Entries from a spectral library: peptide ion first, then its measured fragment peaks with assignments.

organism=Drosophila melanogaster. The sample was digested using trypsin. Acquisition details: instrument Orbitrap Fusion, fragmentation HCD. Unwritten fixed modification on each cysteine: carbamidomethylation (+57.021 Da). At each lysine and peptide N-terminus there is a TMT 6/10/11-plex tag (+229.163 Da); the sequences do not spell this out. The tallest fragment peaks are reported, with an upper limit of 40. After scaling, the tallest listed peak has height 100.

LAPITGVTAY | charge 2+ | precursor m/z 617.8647
113.902 (13.7)
133.086 (17.9)
136.076 (19.2) imm. Y
141.010 (14.5)
153.753 (14.0)
157.259 (14.3)
182.081 (55.6) y1
186.755 (15.1)
194.771 (15.6)
207.979 (14.5)
227.958 (54.7)
230.170 (24.1) whole tag
240.134 (28.6)
256.175 (22.6)
343.255 (32.7) b1
350.147 (14.9)
354.237 (27.1)
376.275 (23.3)
414.291 (100.0) b2
432.166 (14.9)
432.886 (14.0)
485.250 (17.6)
492.784 (13.2)
511.345 (16.3) b3
624.429 (50.5) b4
725.476 (38.7) b5
782.500 (85.4) b6
825.633 (17.2)
954.552 (15.6)
1006.569 (15.8)
1095.848 (20.7)
Probability correct: 99%

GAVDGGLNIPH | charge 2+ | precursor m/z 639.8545
110.071 (29.0) imm. H
116.071 (3.1)
138.066 (2.1) y1-H2O
143.118 (2.0)
156.077 (96.9) y1
166.061 (6.3)
183.113 (1.4)
191.129 (2.8)
200.139 (3.2) internal LN-CO
207.124 (5.8)
228.134 (3.9) internal LN
230.170 (9.0) whole tag
235.119 (78.1) y2-H2O
253.129 (71.2) y2
286.665 (3.6)
287.191 (5.1) b1
315.177 (4.7)
330.233 (5.8) a2
343.687 (1.9)
358.228 (14.4) b2
429.302 (5.6) a3
457.297 (15.0) b3
474.323 (2.1)
500.339 (1.6)
572.324 (45.8) b4
629.345 (9.9) b5
658.371 (6.6) a6
668.356 (2.6) b6-H2O
686.366 (75.0) b6
771.455 (25.0) a7
799.450 (45.4) b7
816.476 (1.9)
868.471 (9.0)
869.506 (1.8)
885.498 (23.0) a8
895.483 (2.3) b8-H2O
913.493 (100.0) b8
981.556 (1.4)
998.582 (8.3) a9
1026.578 (5.3) b9
Probability correct: 99%

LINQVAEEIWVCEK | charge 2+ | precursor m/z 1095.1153
110.071 (17.1)
115.027 (8.5)
120.081 (15.7)
122.806 (9.5)
136.076 (26.4)
138.055 (9.4)
175.119 (9.2)
227.102 (10.3)
227.959 (51.8)
230.170 (100.0) whole tag
255.145 (10.4)
263.747 (8.6)
284.681 (9.7)
315.260 (15.2) a1
321.138 (8.7)
343.254 (50.5) b1
376.275 (35.4) y1
431.837 (9.8)
456.338 (25.8) b2
566.748 (10.2)
570.382 (21.8) b3
587.406 (19.1)
665.348 (35.0) y3
670.444 (18.3) a4
698.440 (39.3) b4
764.418 (20.6) y4
797.509 (31.1) b5
868.546 (16.6) b6
950.499 (31.1) y5
997.589 (16.1) b7
1063.574 (15.2) y6
1126.625 (43.3) b8
1192.622 (11.6) y7
1239.712 (19.7) b9
1392.690 (10.2) y9
1445.031 (9.2)
1450.857 (9.0)
1491.439 (9.7)
2234.381 (9.3)
2239.793 (10.6)
Probability correct: 90%